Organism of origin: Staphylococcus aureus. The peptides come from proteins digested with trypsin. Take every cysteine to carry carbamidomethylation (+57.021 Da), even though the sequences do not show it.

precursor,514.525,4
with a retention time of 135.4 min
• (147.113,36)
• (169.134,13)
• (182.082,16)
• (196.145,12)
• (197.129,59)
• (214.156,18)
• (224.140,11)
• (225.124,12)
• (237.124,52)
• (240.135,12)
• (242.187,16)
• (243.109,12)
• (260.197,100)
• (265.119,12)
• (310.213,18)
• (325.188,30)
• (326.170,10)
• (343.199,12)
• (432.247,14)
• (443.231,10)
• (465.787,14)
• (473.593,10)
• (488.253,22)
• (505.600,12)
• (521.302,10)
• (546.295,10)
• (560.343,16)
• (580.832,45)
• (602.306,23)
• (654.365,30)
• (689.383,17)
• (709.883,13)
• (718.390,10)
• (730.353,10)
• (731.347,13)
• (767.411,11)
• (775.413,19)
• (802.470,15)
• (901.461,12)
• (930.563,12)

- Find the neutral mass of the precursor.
  Subtract 1.00728 from the m/z and multiply the result by 4: 2054.071 Da.

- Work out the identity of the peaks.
  y1+ +K 147.113 | y2+ +L 260.197 | y4+ +GD 432.247 | y5+ +K 560.343 | y6+ +E 689.383 | y7+ +L 802.470 | y8+ +K 930.563 | y8++ 465.787 | y10++ +TE 580.832 | y11++ +F 654.365 | y12++ +Q 718.390 | y13++ +N 775.413 | b3+ +QLT 343.199 | y2-H2O+ 242.187 | y9-H2O++ 521.302 | y12-NH3++ 709.883 | b2-H2O+ 224.140 | b2-NH3+ 225.124 | b3-H2O+ 325.188 | b3-NH3+ 326.170 | b4-H2O+ 488.253 | b6-H2O+ 730.353 | a2+ 214.156 | int TY-CO 237.124 | int NQ 243.109 | int TY 265.119

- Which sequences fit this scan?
  QLTYNQFTEKLEKGDLK
Assignment confidence: 0.99

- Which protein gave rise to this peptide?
  ATP-dependent zinc metalloprotease FtsH (ftsH, A0A0E7WS66), residues 34 to 50 (other genes whose proteins hold it: 2).

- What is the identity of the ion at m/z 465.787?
  Peak at m/z 465.787, assigned y8++: the last 8 residues (KLEKGDLK), charge 2+.

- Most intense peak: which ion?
  m/z 260.197, ion y2+, the last 2 residues (LK), charge 1+.